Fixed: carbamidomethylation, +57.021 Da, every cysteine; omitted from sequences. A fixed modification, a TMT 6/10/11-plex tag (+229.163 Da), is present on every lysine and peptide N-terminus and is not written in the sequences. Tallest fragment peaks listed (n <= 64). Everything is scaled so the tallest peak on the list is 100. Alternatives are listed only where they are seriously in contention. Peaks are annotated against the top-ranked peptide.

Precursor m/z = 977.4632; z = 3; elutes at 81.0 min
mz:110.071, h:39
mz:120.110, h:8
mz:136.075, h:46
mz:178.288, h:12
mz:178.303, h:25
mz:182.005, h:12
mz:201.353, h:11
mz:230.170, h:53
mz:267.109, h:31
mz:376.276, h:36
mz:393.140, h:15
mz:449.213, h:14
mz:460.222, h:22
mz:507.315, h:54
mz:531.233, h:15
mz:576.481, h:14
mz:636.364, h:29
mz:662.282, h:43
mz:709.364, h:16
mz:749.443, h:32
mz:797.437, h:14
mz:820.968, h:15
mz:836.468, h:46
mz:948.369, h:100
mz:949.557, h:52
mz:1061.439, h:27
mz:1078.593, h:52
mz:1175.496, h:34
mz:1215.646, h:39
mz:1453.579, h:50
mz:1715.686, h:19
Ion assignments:
376.276,y1 +K
507.315,y2 +M
636.364,y3 +E
749.443,y4 +L
836.468,y5 +S
949.557,y6 +L
1078.593,y7 +E
1215.646,y8 +H
460.222,b2 +DD
662.282,b4 +SD
948.369,b7 +NGD
1061.439,b8 +I
1175.496,b9 +N
1453.579,b11 +YD
267.109,int. HE
393.140,int. NYD
110.071,H immonium
136.075,Y immonium
230.170,tag ion
Putative peptide: DDSDNGDINYDYVHELSLEMK (0.99)
PTMs: only the fixed ones | Mass error: -0.5 ppm | Matched intensity: 82% | Bonds covered: 14 of 20 | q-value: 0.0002 | Observed mass: 2929.368 Da | Stretches of unproven order: D1-D2, S3-D4, N5-D7, Y10-D11, Y12-V13

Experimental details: The study's record names Homo sapiens and Mus musculus. Conditions of this sample: method: TMT isobaric labelling, high pH reversed-phase fractionation, nanoLC-MS/MS DDA; fraction: fraction 7. The peptides result from digestion with trypsin. Fragmentation used: HCD.